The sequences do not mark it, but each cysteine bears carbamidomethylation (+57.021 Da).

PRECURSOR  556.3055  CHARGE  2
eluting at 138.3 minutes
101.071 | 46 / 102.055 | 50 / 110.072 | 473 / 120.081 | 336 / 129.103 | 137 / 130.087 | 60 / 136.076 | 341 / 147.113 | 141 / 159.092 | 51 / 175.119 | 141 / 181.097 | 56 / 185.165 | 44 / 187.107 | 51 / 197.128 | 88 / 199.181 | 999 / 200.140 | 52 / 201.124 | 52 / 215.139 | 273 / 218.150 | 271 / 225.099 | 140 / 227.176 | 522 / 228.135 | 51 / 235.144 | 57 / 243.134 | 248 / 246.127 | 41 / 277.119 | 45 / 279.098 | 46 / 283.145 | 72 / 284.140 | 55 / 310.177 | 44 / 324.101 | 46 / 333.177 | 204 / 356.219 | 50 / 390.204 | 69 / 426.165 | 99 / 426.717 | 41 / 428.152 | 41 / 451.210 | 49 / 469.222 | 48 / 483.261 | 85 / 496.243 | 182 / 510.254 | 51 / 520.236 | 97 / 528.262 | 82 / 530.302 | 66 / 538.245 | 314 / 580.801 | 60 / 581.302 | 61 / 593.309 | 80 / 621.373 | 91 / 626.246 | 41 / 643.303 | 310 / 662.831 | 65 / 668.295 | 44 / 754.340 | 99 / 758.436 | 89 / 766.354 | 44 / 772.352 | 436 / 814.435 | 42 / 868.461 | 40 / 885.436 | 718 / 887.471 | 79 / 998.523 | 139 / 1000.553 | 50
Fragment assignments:
m/z 102.055: E immonium
m/z 120.081: F immonium
m/z 129.103: y(1)-H2O
m/z 130.087: y(1)-NH3
m/z 136.076: Y immonium
m/z 147.113: y(1)
m/z 199.181: a(2)
m/z 200.140: y(2)-H2O
m/z 201.124: y(2)-NH3
m/z 215.139: int(IE-CO)
m/z 218.150: y(2)
m/z 227.176: b(2)
m/z 243.134: int(IE)
m/z 277.119: int(EF)
m/z 279.098: int(YD)
m/z 333.177: y(3)
m/z 356.219: int(LIE)
m/z 390.204: int(IEF)
m/z 426.165: int(FYD)
m/z 496.243: y(4)
m/z 643.303: y(5)
m/z 754.340: y(6)-H2O
m/z 772.352: y(6)
m/z 885.436: y(7)
m/z 998.523: y(8)
Call: LLIEFYDAK
Probability correct: 99%
Error: +0.3 ppm
Protein match: 1-acylglycerol-3-phosphate O-acyltransferase 5 (AGPAT5, A0A8V0XBQ5)

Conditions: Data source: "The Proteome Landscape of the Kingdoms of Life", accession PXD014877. Enzymatic digestion was performed using trypsin. Precursors were fragmented using HCD; instrument: Q Exactive.